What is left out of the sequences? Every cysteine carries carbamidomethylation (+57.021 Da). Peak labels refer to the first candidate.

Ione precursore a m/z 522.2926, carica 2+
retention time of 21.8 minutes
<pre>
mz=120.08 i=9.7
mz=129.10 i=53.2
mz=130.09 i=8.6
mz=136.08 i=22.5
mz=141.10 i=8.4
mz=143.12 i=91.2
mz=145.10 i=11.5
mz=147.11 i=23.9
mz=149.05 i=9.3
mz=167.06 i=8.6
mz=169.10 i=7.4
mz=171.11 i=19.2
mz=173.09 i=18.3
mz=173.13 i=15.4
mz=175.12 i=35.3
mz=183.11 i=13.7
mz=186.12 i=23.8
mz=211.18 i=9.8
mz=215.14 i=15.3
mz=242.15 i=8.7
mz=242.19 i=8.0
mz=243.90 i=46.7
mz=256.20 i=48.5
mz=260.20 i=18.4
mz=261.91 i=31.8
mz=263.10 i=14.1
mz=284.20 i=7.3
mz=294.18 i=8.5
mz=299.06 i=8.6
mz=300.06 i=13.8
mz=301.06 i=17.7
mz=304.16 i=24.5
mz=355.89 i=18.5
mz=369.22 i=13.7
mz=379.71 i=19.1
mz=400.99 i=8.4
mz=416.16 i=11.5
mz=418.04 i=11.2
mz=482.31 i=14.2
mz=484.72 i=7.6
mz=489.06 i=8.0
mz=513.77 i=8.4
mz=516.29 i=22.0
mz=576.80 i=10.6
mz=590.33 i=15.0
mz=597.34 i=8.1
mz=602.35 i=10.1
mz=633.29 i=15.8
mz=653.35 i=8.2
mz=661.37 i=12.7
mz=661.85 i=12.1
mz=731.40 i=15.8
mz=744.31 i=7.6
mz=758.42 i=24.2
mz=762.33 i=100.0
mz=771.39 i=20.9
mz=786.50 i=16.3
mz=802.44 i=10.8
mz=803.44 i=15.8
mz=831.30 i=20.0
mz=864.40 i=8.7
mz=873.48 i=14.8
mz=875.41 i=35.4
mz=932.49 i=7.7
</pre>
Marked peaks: y1-H2O 129.10, y1-NH3 130.09, a2 143.12, y1 147.11, b2 171.11, y2-H2O 186.12, b3 242.15, parent-NH3++ 513.77, y6 602.35, y7 731.40, y8 802.44, y9 873.48
Sequences that fit:
#1 VAAAQ[+0.9840]GVELGK (0.55)
#2 LQAEIDNIK (0.15)
#3 another sequence or form (0.30)
Neutral mass: 1042.571 Da

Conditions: Digestion of the proteins employed trypsin. Note that the data were acquired on LTQ Orbitrap Elite with HCD fragmentation.